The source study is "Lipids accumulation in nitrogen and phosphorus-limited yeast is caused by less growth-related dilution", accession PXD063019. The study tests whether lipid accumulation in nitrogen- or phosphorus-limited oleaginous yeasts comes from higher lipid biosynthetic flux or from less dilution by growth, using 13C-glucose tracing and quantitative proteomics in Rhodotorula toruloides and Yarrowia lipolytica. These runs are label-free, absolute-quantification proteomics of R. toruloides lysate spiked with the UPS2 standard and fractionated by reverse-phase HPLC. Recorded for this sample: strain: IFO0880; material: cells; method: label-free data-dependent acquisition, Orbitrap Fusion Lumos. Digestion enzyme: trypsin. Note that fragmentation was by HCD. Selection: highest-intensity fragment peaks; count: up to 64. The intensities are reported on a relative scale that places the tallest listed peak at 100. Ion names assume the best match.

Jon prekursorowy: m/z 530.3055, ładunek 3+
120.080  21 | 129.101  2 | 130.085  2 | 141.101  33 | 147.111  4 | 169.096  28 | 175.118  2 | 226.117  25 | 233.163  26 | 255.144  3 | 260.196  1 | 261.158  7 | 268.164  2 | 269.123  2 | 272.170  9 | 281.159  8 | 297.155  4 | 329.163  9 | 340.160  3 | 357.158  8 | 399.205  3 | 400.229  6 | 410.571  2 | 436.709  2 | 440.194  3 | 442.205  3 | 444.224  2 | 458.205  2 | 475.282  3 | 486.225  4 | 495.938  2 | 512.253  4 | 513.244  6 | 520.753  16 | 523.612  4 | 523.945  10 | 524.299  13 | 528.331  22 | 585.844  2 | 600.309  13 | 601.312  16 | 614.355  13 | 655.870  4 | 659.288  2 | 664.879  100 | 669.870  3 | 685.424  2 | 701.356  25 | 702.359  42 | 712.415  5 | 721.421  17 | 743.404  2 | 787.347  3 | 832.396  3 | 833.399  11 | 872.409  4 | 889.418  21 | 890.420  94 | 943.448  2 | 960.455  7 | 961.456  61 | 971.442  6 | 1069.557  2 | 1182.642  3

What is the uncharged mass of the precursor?
1587.895 Da [(m/z − 1.00728) × 3].

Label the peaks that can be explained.
immonium F at 120.080; y1-H2O at 129.101; y1-NH3 at 130.085; y1 at 147.111; a2 at 233.163; y2 at 260.196; b2 at 261.158; y5 at 475.282; parent-H2O 3+ at 524.299; y10 2+ at 528.331; y11 2+ at 585.844; y12 2+ at 614.355; y13-H2O 2+ at 655.870; y13 2+ at 664.879; y7 at 685.424; y14-H2O 2+ at 712.415; y14 2+ at 721.421

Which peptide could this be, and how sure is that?
FLTGDTRLPLAGSIK (99%)

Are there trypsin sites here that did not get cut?
1 skipped, after R7.

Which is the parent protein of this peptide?
Glutamate synthase [NADH] (Rt10032_c02g0635, A0A511K8D7, Rhodotorula toruloides), residues 2152 to 2166; the same sequence is also encoded elsewhere (other genes: 2).